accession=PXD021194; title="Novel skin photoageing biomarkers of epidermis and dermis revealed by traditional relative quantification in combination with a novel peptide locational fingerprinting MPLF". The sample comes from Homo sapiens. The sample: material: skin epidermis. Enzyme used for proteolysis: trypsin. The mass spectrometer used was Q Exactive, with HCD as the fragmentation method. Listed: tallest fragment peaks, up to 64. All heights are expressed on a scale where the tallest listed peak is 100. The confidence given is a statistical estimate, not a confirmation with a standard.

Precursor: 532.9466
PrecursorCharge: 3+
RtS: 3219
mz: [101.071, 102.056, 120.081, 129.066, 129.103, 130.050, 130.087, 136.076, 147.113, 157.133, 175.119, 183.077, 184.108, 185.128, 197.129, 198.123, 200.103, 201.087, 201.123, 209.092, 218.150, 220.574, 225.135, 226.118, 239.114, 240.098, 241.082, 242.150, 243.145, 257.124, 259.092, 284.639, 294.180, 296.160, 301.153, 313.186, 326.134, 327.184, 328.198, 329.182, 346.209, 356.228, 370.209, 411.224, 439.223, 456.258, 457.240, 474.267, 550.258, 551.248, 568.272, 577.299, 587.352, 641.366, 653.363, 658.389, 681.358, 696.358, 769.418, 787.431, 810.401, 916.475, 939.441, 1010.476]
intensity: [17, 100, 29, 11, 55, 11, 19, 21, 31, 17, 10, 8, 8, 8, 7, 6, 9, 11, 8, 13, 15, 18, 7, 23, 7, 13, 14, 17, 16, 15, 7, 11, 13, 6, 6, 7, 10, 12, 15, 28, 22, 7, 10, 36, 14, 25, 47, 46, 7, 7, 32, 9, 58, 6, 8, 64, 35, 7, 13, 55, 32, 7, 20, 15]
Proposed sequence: NKLN[-17.0265]DLEEALQQAK, fair, 70%
Neutral mass: 1595.818 Da
What each peak is: imm Q at 101.07 | imm E at 102.06 | y(1)-H2O at 129.10 | y(1)-NH3 at 130.09 | y(1) at 147.11 | internal-AL-CO at 157.13 | internal-EA-H2O at 183.08 | internal-AL at 185.13 | internal-QA at 200.10 | internal-EA at 201.09 | y(2)-NH3 at 201.12 | y(2) at 218.15 | b(2)-H2O at 225.14 | b(2)-NH3 at 226.12 | internal-EE-H2O at 241.08 | internal-LQ at 242.15 | b(2) at 243.15 | internal-QQ at 257.12 | internal-EE at 259.09 | b(5)^2+ at 284.64 | y(5)^2+ at 294.18 | internal-ALQ at 313.19 | internal-LN[-17.0265]D at 326.13 | y(3)-H2O at 328.20 | y(3)-NH3 at 329.18 | y(3) at 346.21 | b(3) at 356.23 | internal-LQQ at 370.21 | y(4)-H2O at 456.26 | y(4)-NH3 at 457.24 | y(4) at 474.27 | b(5)-H2O at 550.26 | b(5)-NH3 at 551.25 | b(5) at 568.27 | y(5) at 587.35 | y(6)-NH3 at 641.37 | a(6) at 653.36 | y(6) at 658.39 | b(6) at 681.36 | y(7)-H2O at 769.42 | y(7) at 787.43 | b(7) at 810.40 | y(8) at 916.48 | b(8) at 939.44 | b(9) at 1010.48